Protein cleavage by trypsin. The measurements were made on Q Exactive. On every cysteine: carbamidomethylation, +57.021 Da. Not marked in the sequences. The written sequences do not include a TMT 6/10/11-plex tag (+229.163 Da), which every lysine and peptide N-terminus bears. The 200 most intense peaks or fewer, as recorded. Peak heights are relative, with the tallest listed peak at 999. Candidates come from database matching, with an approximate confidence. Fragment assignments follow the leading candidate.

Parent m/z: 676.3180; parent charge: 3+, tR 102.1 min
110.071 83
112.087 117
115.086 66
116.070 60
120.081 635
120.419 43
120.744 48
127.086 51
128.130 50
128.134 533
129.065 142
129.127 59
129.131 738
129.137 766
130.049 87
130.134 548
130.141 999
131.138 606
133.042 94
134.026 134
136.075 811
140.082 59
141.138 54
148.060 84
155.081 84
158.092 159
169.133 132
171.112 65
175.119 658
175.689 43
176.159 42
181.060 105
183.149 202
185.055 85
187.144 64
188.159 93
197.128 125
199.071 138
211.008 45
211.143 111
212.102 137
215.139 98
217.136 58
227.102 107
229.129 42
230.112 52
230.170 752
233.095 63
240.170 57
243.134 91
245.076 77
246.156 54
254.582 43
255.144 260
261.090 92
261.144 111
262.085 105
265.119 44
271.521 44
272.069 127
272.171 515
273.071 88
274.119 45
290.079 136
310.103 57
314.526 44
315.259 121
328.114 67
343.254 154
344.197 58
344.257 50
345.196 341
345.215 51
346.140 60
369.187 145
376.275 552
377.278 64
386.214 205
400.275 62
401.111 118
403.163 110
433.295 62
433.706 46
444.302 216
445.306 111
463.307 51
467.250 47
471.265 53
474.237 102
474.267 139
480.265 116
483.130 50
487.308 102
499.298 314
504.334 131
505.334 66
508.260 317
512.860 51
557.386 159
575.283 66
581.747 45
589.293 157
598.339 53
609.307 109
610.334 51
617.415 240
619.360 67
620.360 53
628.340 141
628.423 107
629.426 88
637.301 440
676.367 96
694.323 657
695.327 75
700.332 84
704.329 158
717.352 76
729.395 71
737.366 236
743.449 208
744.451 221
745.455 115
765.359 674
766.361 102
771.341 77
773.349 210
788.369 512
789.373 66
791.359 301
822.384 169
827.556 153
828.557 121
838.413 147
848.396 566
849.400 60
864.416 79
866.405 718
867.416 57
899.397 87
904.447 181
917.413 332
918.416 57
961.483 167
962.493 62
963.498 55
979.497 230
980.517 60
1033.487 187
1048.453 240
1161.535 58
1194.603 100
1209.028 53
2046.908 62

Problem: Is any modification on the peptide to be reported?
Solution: None.

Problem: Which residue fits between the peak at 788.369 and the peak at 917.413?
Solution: The observed gap, 129.044, agrees with the residue mass of glutamate (E), 129.043.

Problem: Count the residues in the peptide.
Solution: Its length is 15 residues.

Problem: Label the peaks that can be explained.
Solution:
175.119 → y1 +R
272.171 → y2 +P
386.214 → y3 +N
499.298 → y4 +L
628.340 → y5 +E
788.369 → y6 +C
917.413 → y7 +E
1048.453 → y8 +M
1161.535 → y9 +L
345.196 → b1 +D
508.260 → b2 +Y
637.301 → b3 +E
694.323 → b4 +G
765.359 → b5 +A
866.405 → b6 +T
979.497 → b7 +L
158.092 → y1-NH3
255.144 → y2-NH3
369.187 → y3-NH3
610.334 → y5-H2O
771.341 → y6-NH3
899.397 → y7-H2O
848.396 → b6-H2O
961.483 → b7-H2O
480.265 → a2
609.307 → a3
737.366 → a5
838.413 → a6
129.065 → int. GA
187.144 → int. TL-CO
197.128 → int. TL-H2O
212.102 → int. NP
215.139 → int. TL
230.112 → int. GAT
233.095 → int. ME-CO
243.134 → int. EL
261.090 → int. ME
262.085 → int. EC-CO
272.069 → int. EC-H2O
290.079 → int. EC
403.163 → int. CEL
112.087 → R-NH3 immonium
133.042 → C(cam) immonium
136.075 → Y immonium
230.170 → intact tag
128.130 → tag reporter
128.134 → tag reporter
129.127 → tag reporter
129.131 → tag reporter
129.137 → tag reporter
130.134 → tag reporter
130.141 → tag reporter
131.138 → tag reporter
695.327 → b4 M+1
766.361 → b5 M+1
789.373 → y6 M+1
849.400 → b6-H2O M+1
867.416 → b6 M+1
918.416 → y7 M+1
962.493 → b7-H2O M+1
963.498 → b7-H2O M+2

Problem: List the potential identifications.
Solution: DYEGATLMECELNPR (confidence 99%)

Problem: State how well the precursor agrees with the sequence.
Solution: Computed m/z 676.3186, giving -0.8 ppm error.